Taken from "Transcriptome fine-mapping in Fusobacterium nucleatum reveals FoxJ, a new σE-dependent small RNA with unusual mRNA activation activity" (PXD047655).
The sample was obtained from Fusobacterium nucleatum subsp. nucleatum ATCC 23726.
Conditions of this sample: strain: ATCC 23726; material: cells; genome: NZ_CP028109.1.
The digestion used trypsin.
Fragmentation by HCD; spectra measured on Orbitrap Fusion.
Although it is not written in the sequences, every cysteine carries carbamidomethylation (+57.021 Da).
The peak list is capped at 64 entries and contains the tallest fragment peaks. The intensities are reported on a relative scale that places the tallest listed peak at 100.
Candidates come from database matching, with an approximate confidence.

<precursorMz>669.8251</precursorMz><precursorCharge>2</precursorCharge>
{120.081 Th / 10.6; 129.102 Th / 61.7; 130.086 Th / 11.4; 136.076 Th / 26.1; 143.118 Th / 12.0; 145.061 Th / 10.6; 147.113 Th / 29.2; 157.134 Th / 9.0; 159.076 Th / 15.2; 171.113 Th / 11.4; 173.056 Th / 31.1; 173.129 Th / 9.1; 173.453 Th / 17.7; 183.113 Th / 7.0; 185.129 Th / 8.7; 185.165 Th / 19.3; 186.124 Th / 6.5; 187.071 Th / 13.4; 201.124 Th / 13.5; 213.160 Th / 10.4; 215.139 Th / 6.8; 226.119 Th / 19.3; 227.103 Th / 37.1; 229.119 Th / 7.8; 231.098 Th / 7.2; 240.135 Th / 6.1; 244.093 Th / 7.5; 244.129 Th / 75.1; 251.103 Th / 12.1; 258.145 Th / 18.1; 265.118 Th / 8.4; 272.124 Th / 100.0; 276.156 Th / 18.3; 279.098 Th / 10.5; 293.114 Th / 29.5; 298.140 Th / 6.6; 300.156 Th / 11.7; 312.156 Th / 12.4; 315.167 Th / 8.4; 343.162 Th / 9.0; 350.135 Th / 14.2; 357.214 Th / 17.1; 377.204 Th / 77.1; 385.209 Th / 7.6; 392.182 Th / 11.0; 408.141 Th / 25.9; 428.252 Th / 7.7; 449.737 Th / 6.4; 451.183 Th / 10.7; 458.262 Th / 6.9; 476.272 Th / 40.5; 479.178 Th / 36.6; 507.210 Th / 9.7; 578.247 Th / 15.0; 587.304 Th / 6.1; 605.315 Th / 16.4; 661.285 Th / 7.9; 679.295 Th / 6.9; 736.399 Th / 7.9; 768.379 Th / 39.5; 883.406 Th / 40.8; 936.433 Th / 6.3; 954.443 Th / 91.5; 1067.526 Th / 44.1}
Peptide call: N[+0.9840]GVIADYEVTEK
Confidence in the match: confident
Calculated mass: 1337.6351 Da
Share of listed intensity explained: 82%
Bond coverage: 10 of 11
Source protein: Cell shape-determining protein MreB (ppx, D5RDX3)
Location: 83-94
Protein's organism: Fusobacterium nucleatum
Order not fixed by the main ion series: N1-G2
What each peak is:
{120.081 Th / 10.6 "n/a"; 129.102 Th / 61.7 "y1-H2O"; 130.086 Th / 11.4 "y1-NH3"; 136.076 Th / 26.1 "imm(Y)"; 143.118 Th / 12.0 "n/a"; 145.061 Th / 10.6 "a2"; 147.113 Th / 29.2 "y1"; 157.134 Th / 9.0 "int IA-CO"; 159.076 Th / 15.2 "int AD-CO"; 171.113 Th / 11.4 "n/a"; 173.056 Th / 31.1 "b2"; 173.129 Th / 9.1 "int VT-CO"; 173.453 Th / 17.7 "n/a"; 183.113 Th / 7.0 "int VT-H2O"; 185.129 Th / 8.7 "int IA"; 185.165 Th / 19.3 "int VI-CO"; 186.124 Th / 6.5 "n/a"; 187.071 Th / 13.4 "int AD"; 201.124 Th / 13.5 "int VT"; 213.160 Th / 10.4 "int VI"; 215.139 Th / 6.8 "n/a"; 226.119 Th / 19.3 "n/a"; 227.103 Th / 37.1 "n/a"; 229.119 Th / 7.8 "int EV"; 231.098 Th / 7.2 "int TE"; 240.135 Th / 6.1 "n/a"; 244.093 Th / 7.5 "n/a"; 244.129 Th / 75.1 "a3"; 251.103 Th / 12.1 "int DY-CO"; 258.145 Th / 18.1 "y2-H2O"; 265.118 Th / 8.4 "int YE-CO"; 272.124 Th / 100.0 "b3"; 276.156 Th / 18.3 "y2"; 279.098 Th / 10.5 "int DY"; 293.114 Th / 29.5 "int YE"; 298.140 Th / 6.6 "n/a"; 300.156 Th / 11.7 "int IAD"; 312.156 Th / 12.4 "n/a"; 315.167 Th / 8.4 "n/a"; 343.162 Th / 9.0 "n/a"; 350.135 Th / 14.2 "int ADY"; 357.214 Th / 17.1 "a4"; 377.204 Th / 77.1 "y3"; 385.209 Th / 7.6 "b4"; 392.182 Th / 11.0 "int YEV"; 408.141 Th / 25.9 "int DYE"; 428.252 Th / 7.7 "n/a"; 449.737 Th / 6.4 "n/a"; 451.183 Th / 10.7 "n/a"; 458.262 Th / 6.9 "y4-H2O"; 476.272 Th / 40.5 "y4"; 479.178 Th / 36.6 "int ADYE"; 507.210 Th / 9.7 "int DYEV"; 578.247 Th / 15.0 "n/a"; 587.304 Th / 6.1 "y5-H2O"; 605.315 Th / 16.4 "y5"; 661.285 Th / 7.9 "n/a"; 679.295 Th / 6.9 "n/a"; 736.399 Th / 7.9 "n/a"; 768.379 Th / 39.5 "y6"; 883.406 Th / 40.8 "y7"; 936.433 Th / 6.3 "y8-H2O"; 954.443 Th / 91.5 "y8"; 1067.526 Th / 44.1 "y9"}